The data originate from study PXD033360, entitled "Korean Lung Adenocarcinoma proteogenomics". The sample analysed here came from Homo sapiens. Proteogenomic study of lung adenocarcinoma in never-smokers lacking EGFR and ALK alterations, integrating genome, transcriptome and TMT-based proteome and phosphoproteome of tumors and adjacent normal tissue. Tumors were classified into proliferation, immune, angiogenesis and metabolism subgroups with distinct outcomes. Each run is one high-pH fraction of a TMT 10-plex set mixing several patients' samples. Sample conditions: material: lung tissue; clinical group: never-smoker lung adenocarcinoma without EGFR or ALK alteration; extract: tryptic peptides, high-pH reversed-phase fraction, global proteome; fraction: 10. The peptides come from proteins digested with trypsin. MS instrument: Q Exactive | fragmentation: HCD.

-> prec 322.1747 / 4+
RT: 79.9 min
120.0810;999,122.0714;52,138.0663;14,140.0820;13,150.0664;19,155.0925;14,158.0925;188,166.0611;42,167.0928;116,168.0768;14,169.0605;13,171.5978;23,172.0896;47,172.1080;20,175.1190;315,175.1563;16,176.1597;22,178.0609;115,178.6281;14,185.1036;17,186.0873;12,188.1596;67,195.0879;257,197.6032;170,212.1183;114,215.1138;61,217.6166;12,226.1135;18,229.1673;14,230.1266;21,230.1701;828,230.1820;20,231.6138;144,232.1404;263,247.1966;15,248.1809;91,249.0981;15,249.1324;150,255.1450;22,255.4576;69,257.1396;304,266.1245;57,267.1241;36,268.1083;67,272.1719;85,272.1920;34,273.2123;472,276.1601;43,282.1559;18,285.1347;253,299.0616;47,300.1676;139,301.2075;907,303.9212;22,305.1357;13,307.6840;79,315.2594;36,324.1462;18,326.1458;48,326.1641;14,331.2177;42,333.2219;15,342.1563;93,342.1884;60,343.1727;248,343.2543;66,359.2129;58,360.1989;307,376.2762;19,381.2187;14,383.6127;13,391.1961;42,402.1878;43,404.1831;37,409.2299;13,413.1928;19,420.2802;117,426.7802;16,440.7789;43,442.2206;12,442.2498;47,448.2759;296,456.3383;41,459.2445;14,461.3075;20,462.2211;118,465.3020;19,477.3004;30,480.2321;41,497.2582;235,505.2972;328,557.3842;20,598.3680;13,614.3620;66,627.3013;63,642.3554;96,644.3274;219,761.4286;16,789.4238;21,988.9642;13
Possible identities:
1. (+229.16)-AFGHFHQGR | 0.99
Modified residues: a TMT 6/10/11-plex tag on the N-terminus
Molecular formula: C56[13C]4H85N18[15N]O13
Calculated monoisotopic mass: 1284.6679 Da
Mass error: +1.4 ppm
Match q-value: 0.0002
Taxon: Homo sapiens
Peak assignments:
y1 175.1190
y2 232.1404
y3 360.1989
y4 497.2582
y4²⁺ 249.1324
y5 644.3274
y6²⁺ 391.1961
b1 301.2075
b2 448.2759
b3 505.2972
b4 642.3554
b5 789.4238
y1-NH3 158.0925
y2-NH3 215.1138
y3-H2O 342.1884
y3-NH3 343.1727
y3-NH3²⁺ 172.0896
y4-NH3 480.2321
y5-NH3 627.3013
a1 273.2123
a2 420.2802
a3 477.3004
a4 614.3620
a5 761.4286
int GH-CO 167.0928
int QG 186.0873
int GH 195.0879
int HF-CO 257.1396
int HQ 266.1245
int HF 285.1347
int FGH 342.1563
int FHQ 413.1928
F immonium 120.0810
intact tag 230.1701